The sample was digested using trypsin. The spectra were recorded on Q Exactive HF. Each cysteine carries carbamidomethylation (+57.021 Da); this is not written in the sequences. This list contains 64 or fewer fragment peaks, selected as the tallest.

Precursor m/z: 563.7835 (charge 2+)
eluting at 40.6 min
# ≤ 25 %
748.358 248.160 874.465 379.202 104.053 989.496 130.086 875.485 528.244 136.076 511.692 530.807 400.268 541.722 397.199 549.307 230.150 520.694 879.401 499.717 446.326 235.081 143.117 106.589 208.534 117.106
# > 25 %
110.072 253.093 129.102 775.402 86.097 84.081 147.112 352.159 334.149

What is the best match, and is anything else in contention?
HDVPEGIMTK
ID confidence: near certain
Lower-ranked matches: -

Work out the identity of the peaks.
84.081 = K-NH3 immonium, 86.097 = L/I immonium, 104.053 = M immonium, 110.072 = H immonium, 129.102 = y1-H2O, 130.086 = y1-NH3, 147.112 = y1, 230.150 = y2-H2O, 235.081 = b2-H2O, 248.160 = y2, 253.093 = b2, 334.149 = b3-H2O, 352.159 = b3, 379.202 = y3, 528.244 = int PEGIM, 549.307 = y5, 748.358 = b7, 775.402 = y7, 874.465 = y8, 879.401 = b8, 989.496 = y9